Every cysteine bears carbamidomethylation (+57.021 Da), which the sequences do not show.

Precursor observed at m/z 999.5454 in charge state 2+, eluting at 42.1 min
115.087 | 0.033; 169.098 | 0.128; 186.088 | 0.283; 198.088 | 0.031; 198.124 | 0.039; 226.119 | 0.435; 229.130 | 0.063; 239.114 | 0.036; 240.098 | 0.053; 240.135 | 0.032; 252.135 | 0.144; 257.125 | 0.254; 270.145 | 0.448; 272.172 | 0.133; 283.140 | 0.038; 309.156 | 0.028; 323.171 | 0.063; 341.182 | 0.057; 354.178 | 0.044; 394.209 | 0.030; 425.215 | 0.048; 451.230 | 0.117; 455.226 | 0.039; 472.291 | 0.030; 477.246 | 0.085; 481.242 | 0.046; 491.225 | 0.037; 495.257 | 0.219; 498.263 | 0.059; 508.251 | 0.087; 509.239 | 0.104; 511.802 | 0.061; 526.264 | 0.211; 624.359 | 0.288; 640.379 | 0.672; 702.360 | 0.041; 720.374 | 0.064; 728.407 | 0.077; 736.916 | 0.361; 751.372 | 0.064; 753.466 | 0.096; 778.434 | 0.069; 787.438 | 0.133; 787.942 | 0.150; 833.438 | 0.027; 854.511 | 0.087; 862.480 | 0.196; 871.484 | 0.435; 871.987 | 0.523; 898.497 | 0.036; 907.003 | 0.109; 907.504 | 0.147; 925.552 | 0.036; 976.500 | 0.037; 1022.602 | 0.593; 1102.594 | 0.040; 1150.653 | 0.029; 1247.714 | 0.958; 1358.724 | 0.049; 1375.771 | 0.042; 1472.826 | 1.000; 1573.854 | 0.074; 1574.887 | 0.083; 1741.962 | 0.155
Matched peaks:
y2: 272.172
y4: 472.291
y6: 640.379
y7: 753.466
y8: 854.511
y9: 925.552
y10: 1022.602
y10 2+: 511.802
y11: 1150.653
y12: 1247.714
y12 2+: 624.359
y13: 1375.771
y14: 1472.826
y14 2+: 736.916
y15 2+: 787.438
y17: 1741.962
y17 2+: 871.484
y18 2+: 907.003
b2: 186.088
b3: 257.125
b4: 354.178
b5: 425.215
b6: 526.264
b8: 751.372
y14-NH3 2+: 728.407
y15-H2O 2+: 778.434
y17-H2O 2+: 862.480
y18-NH3 2+: 898.497
b3-H2O: 239.114
b3-NH3: 240.098
b6-H2O: 508.251
b6-NH3: 509.239
a3: 229.130
int. AP: 169.098
int. PQ-CO: 198.124
int. PQ: 226.119
int. AAP: 240.135
int. PAT-H2O: 252.135
int. PAT: 270.145
int. PQP: 323.171
int. APAT: 341.182
int. PQPA: 394.209
int. PQPQ: 451.230
int. PATPQ: 495.257
y15 2+ iso1: 787.942
y17 2+ iso1: 871.987
y18 2+ iso1: 907.504
Proposed peptide: NAAPATPQPQPATIPASLPR (0.99)
Calculated mass: 1997.0694 Da
Precursor error: +3.4 ppm
Cleavages seen: 15 of 19
Protein's organism: Homo sapiens
Neutral mass: 1997.076 Da
Stretches of unproven order: N1-A2, P15-A16, S17-L18, P19-R20

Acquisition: Sample species: Homo sapiens. Protease: trypsin. Precursor fragmentation: HCD.